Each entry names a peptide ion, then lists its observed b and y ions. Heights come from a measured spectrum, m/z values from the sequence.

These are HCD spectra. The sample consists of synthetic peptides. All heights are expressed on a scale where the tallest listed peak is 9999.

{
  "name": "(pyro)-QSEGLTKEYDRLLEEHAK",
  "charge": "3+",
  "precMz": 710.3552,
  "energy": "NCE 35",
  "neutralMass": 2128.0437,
  "peak_mz": [147.113,199.071,218.150,328.114,355.209,385.135,484.251,498.219,498.285,555.799,599.267,613.294,637.330,645.802,701.852,702.344,726.378,758.886,765.899,816.423,823.407,839.462,856.405,872.965,887.928,901.476,956.458,991.976,995.563,1134.495,1273.654,1402.696,1403.680,1516.764,1645.807,1774.849],
  "int": [4899,2099,7499,2800,3401,9999,2099,1100,1500,200,2300,1100,2199,1100,4899,3798,700,600,3899,7099,1999,600,700,600,3999,1600,1600,700,500,500,300,500,400,200,200,500],
  "assignment": ["y1","b2","y2","b3","y3","b4","y4","b5","y8++","y9++","b6","y5","y10++","b11++","y11++","b12++","y6","b13++","y12++","y13++","b14++","y7","b8","y14++","b15++","y15++","b16++","b17++","y8","b10","y10","y11","b12","b13","b14","b15"]
}

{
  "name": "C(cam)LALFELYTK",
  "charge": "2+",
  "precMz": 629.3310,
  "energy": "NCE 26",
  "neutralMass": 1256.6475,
  "peak_mz": [147.113,248.160,274.122,345.159,411.224,458.243,524.308,653.350,734.354,800.419,913.503,984.540,1097.624],
  "int": [300,700,3999,4799,700,800,600,1200,200,4699,3999,9999,500],
  "assignment": ["y1","y2","b2","b3","y3","b4","y4","y5","b6","y6","y7","y8","y9"]
}

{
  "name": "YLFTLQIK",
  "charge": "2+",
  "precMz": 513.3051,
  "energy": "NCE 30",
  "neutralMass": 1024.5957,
  "peak_mz": [147.113,260.197,277.155,375.231,388.255,501.340,602.387,749.456,862.540],
  "int": [200,400,2500,200,600,900,2300,9999,1500],
  "assignment": ["y1","y2","b2","y6++","y3","y4","y5","y6","y7"]
}

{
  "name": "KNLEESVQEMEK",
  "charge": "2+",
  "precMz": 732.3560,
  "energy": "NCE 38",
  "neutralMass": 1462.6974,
  "peak_mz": [147.113,243.145,276.155,356.229,407.196,485.272,536.238,614.314,664.297,701.346,763.365,800.415,850.398,928.473,979.440,1057.516,1108.483,1221.567,1335.610],
  "int": [9999,5000,6782,2857,9642,1429,7497,1429,6782,2857,2857,4285,6782,2500,4642,2857,4642,2857,2500],
  "assignment": ["y1","b2","y2","b3","y3","b4","y4","b5","y5","b6","y6","b7","y7","b8","y8","b9","y9","y10","y11"]
}

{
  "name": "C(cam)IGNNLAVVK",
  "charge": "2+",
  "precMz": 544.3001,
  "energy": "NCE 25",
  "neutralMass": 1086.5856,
  "peak_mz": [147.113,246.181,274.122,331.143,345.250,416.287,529.371,643.414,757.457,814.478,927.562],
  "int": [921,1053,2368,526,395,526,263,526,789,9999,395],
  "assignment": ["y1","y2","b2","b3","y3","y4","y5","y6","y7","y8","y9"]
}

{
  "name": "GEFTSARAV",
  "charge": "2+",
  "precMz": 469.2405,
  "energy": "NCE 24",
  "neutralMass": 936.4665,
  "peak_mz": [118.086,187.071,189.123,302.674,334.140,345.224,375.182,376.208,410.701,416.262,435.187,503.294,522.219,604.341,749.358,751.410,820.395],
  "int": [200,4799,400,300,1700,600,100,4799,300,2099,1300,8798,100,9999,600,7997,500],
  "assignment": ["y1","b2","y2","y6++","b3","y3","b7++","y7++","b8++","y4","b4","y5","b5","y6","b7","y7","b8"]
}

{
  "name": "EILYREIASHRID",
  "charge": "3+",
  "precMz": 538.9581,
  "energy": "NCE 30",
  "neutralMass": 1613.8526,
  "peak_mz": [243.134,270.648,314.164,349.683,403.230,406.225,540.289,548.797,627.321,630.328,675.382,686.870,698.358,743.412,804.425,811.442],
  "int": [800,500,900,700,400,300,1200,900,2199,3798,200,9999,2300,700,400,100],
  "assignment": ["b2","y4++","y5++","y6++","y3","y7++","y4","y9++","y5","y10++","b5","y11++","y6","y12++","b6","y7"]
}

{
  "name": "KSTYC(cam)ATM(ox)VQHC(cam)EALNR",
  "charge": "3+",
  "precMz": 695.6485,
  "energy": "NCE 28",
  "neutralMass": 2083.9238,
  "peak_mz": [175.119,216.134,289.162,402.246,450.211,473.283,563.775,593.765,637.292,640.276,662.295,687.816,723.335,762.356,803.350,884.882,899.415,935.406,959.396,978.922,1027.474,1058.464,1126.542,1186.523],
  "int": [1300,1500,400,400,3899,1300,700,400,500,600,3300,1899,2199,5200,4799,3701,5297,3501,1400,9999,1899,700,500,700],
  "assignment": ["y1","b2","y2","y3","y7++","y4","y9++","b10++","y10++","b5","b11++","y11++","y12++","y6","y13++","y14++","y7","y15++","b8","y16++","y8","b9","y9","b10"]
}

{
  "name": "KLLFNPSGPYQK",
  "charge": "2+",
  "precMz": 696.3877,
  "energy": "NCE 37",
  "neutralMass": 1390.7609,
  "peak_mz": [147.113,242.186,275.171,355.270,388.701,438.235,502.339,519.256,535.287,592.309,616.382,679.341,713.434,776.394,800.466,857.488,890.437,1037.505,1117.604,1150.589,1245.663,1263.673],
  "int": [1591,1136,1477,1477,227,568,1136,1591,3182,4317,682,1819,227,9999,341,2272,2386,2046,568,1932,114,682],
  "assignment": ["y1","b2","y2","b3","y7++","y3","b4","y9++","y4","y5","b5","y6","b6","y7","b7","b8","y8","y9","b10","y10","b11","y11"]
}

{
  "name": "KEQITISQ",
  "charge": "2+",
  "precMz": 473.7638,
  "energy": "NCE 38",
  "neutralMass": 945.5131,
  "peak_mz": [147.076,234.108,258.145,300.671,386.203,499.287,600.335,713.419],
  "int": [9799,9999,1200,500,2099,1899,2400,600],
  "assignment": ["y1","y2","b2","b5++","b3","b4","b5","b6"]
}